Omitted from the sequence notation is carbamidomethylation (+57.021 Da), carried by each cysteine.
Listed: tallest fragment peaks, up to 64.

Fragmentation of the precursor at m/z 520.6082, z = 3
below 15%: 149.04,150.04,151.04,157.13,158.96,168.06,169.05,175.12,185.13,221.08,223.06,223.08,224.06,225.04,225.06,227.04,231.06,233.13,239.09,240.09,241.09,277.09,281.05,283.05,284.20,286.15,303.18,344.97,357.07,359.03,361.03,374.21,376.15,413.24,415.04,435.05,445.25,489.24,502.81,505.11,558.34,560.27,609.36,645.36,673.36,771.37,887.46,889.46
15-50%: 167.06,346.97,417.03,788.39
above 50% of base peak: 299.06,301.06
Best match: ALVEM(ox)IVN(deam)DLAAQR
Match confidence: 0.98
Also possible: none in contention
Explained intensity: 18%
Backbone bonds with an ion: 12 of 13
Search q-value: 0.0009
Protein: Uncharacterized protein (NVIE_020970, A0A060HLJ3)
Neutral mass: 1558.803 Da
Residues the ladder does not order: A1-L2
Matched peaks: 788.39 y7; 445.25 y4; 558.34 y5; 374.21 y3; 673.36 b6; 157.13 a2; 560.27 b5; 185.13 b2; 175.12 y1; 887.46 b8; 609.36 b6-CH4SO; 284.20 b3; 303.18 y2; 645.36 a6; 771.37 y7-NH3; 286.15 y2-NH3; 413.24 b4

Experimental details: This sample is of Nitrososphaera viennensis EN76 origin. Sample conditions: strain: EN76; material: membrane fraction; medium: freshwater medium with ammonium chloride and pyruvate; setting: continuous bioreactor culture; extract: n-dodecyl-beta-D-maltoside solubilised membrane proteins, gel bands. The peptides come from proteins digested with trypsin. Instrument: Q Exactive HF. Where isotope peaks gave a fragment's charge, it was converted to its singly charged m/z.